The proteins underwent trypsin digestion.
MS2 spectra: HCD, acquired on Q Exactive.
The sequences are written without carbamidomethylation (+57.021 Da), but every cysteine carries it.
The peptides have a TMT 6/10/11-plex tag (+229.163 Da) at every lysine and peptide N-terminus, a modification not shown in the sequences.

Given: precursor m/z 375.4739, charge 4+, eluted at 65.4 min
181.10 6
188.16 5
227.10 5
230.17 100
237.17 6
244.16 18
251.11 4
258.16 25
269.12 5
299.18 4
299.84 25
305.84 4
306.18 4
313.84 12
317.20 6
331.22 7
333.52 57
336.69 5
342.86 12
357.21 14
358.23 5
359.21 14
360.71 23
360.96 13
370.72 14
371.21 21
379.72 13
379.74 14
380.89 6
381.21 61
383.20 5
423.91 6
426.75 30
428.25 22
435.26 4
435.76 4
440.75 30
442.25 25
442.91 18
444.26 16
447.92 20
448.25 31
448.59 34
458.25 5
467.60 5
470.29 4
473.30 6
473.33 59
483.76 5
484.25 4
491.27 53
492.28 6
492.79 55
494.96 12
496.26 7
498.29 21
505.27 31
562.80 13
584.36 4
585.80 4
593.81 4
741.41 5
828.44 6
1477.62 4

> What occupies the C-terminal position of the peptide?
K, lysine.

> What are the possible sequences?
ERPEREPK
Certainty: 99%

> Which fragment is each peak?
473.33  y2
237.17  y2++
379.74  y4++
444.26  y5++
492.79  y6++
380.89  y7+++
359.21  b1
258.16  b2++
741.41  b4
371.21  b4++
299.84  b5+++
342.86  b6+++
584.36  y3-H2O
435.26  y5-H2O++
498.29  b2-NH3
440.75  b5-NH3++
505.27  b6-NH3++
331.22  a1
383.20  int(RPE)
230.17  cleaved tag
435.76  y5-H2O++ isotope

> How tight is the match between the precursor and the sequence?
m/z calculated: 375.4740. Resulting error: -0.3 ppm.